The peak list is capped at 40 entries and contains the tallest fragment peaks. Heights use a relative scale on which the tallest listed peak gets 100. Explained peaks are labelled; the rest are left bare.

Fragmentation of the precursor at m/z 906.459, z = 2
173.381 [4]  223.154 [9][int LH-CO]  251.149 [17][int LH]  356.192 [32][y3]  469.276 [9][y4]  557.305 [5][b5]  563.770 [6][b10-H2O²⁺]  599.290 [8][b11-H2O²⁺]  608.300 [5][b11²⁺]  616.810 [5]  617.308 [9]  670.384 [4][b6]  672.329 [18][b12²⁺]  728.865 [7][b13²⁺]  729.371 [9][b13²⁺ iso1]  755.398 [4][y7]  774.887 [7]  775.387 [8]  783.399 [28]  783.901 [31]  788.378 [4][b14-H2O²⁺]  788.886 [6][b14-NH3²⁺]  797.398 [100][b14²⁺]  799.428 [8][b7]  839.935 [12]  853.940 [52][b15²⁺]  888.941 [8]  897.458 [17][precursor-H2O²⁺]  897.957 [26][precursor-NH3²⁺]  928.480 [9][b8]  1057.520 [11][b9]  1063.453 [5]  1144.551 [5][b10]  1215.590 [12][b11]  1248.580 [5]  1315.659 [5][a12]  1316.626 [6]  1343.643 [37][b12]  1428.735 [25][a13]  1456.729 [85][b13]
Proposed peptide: LGRTELEEESAQLHLS (firm)
Elemental formula: C76H126N22O29
Theoretical neutral mass: 1810.9061 Da
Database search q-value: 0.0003
Species: Ferrimicrobium acidiphilum
Measured neutral mass: 1810.903 Da
Cleavage: one end was not made by the enzyme
Stretches of unproven order: L1-E5

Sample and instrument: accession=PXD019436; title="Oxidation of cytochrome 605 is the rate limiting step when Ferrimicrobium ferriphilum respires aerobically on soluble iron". Sample origin: Ferrimicrobium acidiphilum DSM 19497. Sample conditions: strain: DSM 19497; material: cells. Proteolysis was carried out with trypsin. The instrument was Orbitrap Fusion, and the fragmentation method was HCD.